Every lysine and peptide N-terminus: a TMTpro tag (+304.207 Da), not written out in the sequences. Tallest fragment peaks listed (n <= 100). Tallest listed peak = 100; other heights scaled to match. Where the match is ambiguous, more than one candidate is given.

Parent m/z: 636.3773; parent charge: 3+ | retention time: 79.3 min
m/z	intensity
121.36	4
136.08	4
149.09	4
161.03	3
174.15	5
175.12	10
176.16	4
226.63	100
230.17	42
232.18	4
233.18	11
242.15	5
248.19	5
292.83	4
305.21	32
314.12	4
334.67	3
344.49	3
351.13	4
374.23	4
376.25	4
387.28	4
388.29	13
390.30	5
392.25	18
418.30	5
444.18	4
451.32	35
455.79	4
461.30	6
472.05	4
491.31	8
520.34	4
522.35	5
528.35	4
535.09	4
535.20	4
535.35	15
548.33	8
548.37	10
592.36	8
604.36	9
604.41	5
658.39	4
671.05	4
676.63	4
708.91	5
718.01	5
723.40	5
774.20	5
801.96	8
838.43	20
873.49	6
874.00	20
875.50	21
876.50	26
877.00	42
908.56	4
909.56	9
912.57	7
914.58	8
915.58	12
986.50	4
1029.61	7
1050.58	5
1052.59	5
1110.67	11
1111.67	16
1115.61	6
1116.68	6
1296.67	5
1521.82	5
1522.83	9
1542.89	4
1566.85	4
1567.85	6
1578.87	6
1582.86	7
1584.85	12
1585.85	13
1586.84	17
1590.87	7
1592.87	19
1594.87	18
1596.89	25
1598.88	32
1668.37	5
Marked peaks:
y(1) 451.32
y(3)^2 535.35
y(5)^2 658.39
y(6)^2 708.91
b(1) 392.25
b(2) 491.31
b(3) 592.36
b(4) 723.40
b(5) 838.43
intact tag 305.21
Candidates, best first:
#1 SVTMDKWK (0.90)
Formula: C68[13C]21H146N14[15N]6O22S
Mass error: -3.5 ppm
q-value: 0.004
Protein's organism: Mus musculus

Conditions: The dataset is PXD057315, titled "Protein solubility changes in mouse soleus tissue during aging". Species: Mus musculus. Tissue fractions run on short gels, in-gel trypsin digestion, 18-plex TMT labelling, basic pH reverse phase fractionation, nano C18 LC-MS/MS (90 min gradient) on Orbitrap Exploris 480, data-dependent HCD. The sample: run type: fraction series; material: soleus muscle; fraction: 30. The protein sample was treated with trypsin for digestion. Spectra were recorded on Orbitrap Exploris 480 using HCD fragmentation.